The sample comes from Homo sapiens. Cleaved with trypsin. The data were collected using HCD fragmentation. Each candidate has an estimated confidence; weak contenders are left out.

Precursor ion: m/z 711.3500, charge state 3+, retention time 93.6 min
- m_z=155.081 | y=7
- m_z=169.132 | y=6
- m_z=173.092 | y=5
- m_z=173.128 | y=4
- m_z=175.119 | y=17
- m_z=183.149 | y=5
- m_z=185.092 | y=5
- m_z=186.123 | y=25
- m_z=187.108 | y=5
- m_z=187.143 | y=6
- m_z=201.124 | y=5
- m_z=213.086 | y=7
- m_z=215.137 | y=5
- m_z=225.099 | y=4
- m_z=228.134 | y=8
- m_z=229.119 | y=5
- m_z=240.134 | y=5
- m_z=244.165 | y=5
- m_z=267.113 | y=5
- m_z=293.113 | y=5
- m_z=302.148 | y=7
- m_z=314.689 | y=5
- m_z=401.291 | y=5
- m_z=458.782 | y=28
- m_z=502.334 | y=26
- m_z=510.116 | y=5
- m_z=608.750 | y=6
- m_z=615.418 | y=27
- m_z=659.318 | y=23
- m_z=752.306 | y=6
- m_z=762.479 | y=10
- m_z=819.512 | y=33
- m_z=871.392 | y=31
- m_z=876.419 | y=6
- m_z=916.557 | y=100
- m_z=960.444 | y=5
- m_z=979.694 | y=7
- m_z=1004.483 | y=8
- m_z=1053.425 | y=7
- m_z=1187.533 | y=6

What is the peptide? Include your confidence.
ATYEKEC[Carbamidomethyl]GNYPGFLTILR
Probability: 90%

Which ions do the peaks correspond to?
[(155.081, "b2-H2O"), (173.092, "b2"), (175.119, "y1"), (187.143, "LT-CO internal"), (215.137, "LT internal"), (293.113, "YE internal"), (302.148, "PGF internal"), (401.291, "y3"), (458.782, "y8++"), (502.334, "y4"), (608.750, "b10++"), (615.418, "y5"), (762.479, "y6"), (819.512, "y7"), (916.557, "y8"), (1053.425, "b9")]

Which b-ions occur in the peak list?
b2, b9 and b10.